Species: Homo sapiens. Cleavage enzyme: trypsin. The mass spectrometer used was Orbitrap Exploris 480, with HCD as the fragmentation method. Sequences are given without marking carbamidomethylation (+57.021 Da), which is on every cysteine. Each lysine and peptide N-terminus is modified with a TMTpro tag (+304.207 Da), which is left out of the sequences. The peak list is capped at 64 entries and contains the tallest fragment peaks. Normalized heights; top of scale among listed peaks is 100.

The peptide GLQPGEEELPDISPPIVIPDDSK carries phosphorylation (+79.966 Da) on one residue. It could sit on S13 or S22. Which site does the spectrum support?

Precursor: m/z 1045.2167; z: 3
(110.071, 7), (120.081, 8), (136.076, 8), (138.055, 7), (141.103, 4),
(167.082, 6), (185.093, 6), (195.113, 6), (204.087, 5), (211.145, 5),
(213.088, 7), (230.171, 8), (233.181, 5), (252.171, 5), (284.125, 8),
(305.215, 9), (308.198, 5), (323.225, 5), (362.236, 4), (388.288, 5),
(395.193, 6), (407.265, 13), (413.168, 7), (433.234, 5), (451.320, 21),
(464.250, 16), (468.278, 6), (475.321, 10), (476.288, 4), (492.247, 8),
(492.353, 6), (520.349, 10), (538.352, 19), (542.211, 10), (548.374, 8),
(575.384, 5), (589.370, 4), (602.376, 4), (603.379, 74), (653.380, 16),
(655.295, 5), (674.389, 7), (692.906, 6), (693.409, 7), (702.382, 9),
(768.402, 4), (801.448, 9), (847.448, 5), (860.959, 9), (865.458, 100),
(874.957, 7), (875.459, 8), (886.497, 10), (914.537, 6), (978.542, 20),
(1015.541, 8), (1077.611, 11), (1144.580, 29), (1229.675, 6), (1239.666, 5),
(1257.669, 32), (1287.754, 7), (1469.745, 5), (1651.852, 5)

The modification is assigned to S13: GLQPGEEELPDIS(ph)PPIVIPDDSK. Judged by y2+ at 538.352, y5+ at 865.458 and y6+ at 978.542, the fit is to S13 and not to S22.

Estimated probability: 99%
Annotated peaks: 865.46 (y5+), 603.38 (b3+), 1257.67 (b9+), 1144.58 (b8+), 451.32 (y1+), 978.54 (y6+), 538.35 (y2+), 653.38 (y3+), 407.27 (int(PPIV)), 1077.61 (y7+), 520.35 (int(PPIVI)), 542.21 (int(PGEEE)), 475.32 (b2+), 886.50 (b6+), 305.22 (tag ion), 1015.54 (b7+), 284.13 (int(PGE)), 693.41 (y10++ 13C), 213.09 (int(PD)), 1287.75 (y9+), 413.17 (int(PGEE)), 195.11 (int(PP)), 692.91 (y10++), 185.09 (int(PD-CO)), 1229.68 (a9+), 1651.85 (b13-H3PO4+), 1469.75 (b11+), 1239.67 (b9-H2O+), 211.15 (int(LP)), 655.30 (int(PGEEEL)), 575.38 (a3+), 847.45 (y5-H2O+), 308.20 (int(PPI)), 433.23 (y5++), 768.40 (y4+), 362.24 (b1+)